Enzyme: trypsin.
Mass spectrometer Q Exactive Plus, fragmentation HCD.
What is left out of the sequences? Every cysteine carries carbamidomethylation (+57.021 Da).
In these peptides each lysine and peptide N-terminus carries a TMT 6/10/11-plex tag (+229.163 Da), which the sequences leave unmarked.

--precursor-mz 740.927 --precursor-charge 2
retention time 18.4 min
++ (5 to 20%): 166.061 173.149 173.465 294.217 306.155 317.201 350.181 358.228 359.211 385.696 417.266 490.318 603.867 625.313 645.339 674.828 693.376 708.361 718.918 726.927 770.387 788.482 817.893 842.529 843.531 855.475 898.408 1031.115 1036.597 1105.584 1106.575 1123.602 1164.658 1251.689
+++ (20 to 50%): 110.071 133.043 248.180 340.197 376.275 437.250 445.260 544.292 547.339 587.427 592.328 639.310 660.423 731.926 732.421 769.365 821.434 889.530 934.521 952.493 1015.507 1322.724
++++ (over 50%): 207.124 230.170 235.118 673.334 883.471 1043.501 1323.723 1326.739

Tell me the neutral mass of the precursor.
Result 1479.839 Da; calc: (m/z − 1.00728) × 2.

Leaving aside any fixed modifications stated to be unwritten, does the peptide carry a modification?
No, nothing to report.

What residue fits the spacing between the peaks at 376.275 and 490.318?
Gap: 114.043 | Match: asparagine (N) | Residue mass: 114.043

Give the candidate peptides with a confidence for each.
SGAFTQIGNK, probability 99%

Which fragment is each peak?
230.170 intact tag
317.201 b_1
376.275 y_1
417.266 a_3
445.260 b_3
490.318 y_2
547.339 y_3
592.328 b_4
660.423 y_4
693.376 b_5
731.926 p-18(2+)
732.421 p-17(2+)
788.482 y_5
821.434 b_6
889.530 y_6
934.521 b_7
1036.597 y_7
1105.584 b_9
1164.658 y_9

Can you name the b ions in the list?
b1, b3, b4, b5, b6, b7 and b9.

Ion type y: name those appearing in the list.
y1, y2, y3, y4, y5, y6, y7 and y9.

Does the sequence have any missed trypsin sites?
None present.